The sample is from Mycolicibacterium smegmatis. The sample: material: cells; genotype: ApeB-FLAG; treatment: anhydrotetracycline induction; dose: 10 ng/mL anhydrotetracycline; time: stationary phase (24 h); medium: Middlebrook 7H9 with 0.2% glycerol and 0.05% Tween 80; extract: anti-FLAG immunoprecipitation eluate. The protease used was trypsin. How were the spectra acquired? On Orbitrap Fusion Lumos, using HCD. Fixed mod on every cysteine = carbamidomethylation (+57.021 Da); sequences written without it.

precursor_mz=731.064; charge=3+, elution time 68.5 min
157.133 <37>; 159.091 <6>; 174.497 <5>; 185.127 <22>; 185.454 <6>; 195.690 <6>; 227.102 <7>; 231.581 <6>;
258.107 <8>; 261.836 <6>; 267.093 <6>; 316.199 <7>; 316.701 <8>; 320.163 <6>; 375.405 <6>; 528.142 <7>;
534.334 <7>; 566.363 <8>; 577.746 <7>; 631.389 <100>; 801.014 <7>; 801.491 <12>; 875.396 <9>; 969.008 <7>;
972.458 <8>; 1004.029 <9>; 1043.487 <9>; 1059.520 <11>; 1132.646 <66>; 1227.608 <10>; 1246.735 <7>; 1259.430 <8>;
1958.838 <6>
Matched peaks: 534.334 y4 | 631.389 y5 +P | 316.199 y5²⁺ | 801.491 y7 +AV | 1132.646 y10 +PAY | 1004.029 y18²⁺ | 185.127 b2 +AL | 1059.520 b10 | 1227.608 b12 +PA | 157.133 a2 | 258.107 internal-ADA
Shortlist: {"ALADAFYGHLPAYAVPLFVR": "90%"}
Molecular formula: C107H155N25O25; Calculated monoisotopic mass: 2190.1626 Da; Explained intensity: 66%; Bond coverage: 6 of 19; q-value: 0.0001; Protein match: Fatty-acid-CoA ligase FadD6 (fadD6, I7GER0); Observed mass: 2190.170 Da